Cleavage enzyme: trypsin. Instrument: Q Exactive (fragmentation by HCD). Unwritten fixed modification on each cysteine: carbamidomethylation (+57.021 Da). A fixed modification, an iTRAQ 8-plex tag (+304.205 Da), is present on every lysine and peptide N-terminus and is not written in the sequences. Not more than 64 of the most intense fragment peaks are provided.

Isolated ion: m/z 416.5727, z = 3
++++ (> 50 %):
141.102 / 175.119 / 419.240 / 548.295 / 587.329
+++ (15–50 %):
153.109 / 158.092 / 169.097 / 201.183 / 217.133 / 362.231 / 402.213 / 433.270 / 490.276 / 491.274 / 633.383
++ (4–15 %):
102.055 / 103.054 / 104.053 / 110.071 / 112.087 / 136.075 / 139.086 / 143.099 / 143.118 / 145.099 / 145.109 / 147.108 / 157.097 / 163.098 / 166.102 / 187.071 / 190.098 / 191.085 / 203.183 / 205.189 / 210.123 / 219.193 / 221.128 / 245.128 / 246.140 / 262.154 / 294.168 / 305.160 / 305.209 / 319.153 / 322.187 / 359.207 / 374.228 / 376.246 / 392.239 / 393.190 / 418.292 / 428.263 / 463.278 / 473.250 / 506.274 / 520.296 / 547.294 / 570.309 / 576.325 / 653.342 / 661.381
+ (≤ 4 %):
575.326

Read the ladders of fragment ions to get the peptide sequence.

The neutral mass is 1246.696 Da for the 3+ precursor at m/z 416.5727.

y series, reading in from the C-terminus, initial value water plus a proton (19.018):
y1 175.119: +156.101 = R
y2 322.187: +147.068 = F
y3 419.240: +97.053 = P
y4 490.276: +71.036 = A
y5 587.329: +97.053 = P
Delta (MH+ - last y): 660.37 = a stretch of undetermined residues

b series, N-terminal residue first, counted from a proton (1.007):
b1 362.231: +361.224 = G with the terminal +304.21
b2 491.274: +129.043 = E
b3 548.295: +57.021 = G
b4 661.381: +113.086 = L/I

The spectrum matches GEGLPAPFR, whose calculated mass is 1246.698 Da. Telling L from I takes more than these masses.

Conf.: 99%
Fragment matches:
immonium E	102.055
immonium R-NH3	112.087
PA-CO internal	141.102
y1-NH3	158.092
PA internal	169.097
y1	175.119
EG internal	187.071
y3++	210.123
PF-CO internal	217.133
PF internal	245.128
y5++	294.168
y2-NH3	305.160
whole tag	305.209
y2	322.187
b1	362.231
y3-NH3	402.213
y3	419.240
a2	463.278
y4-NH3	473.250
y4	490.276
b2	491.274
b3	548.295
y5	587.329
a4	633.383
b4	661.381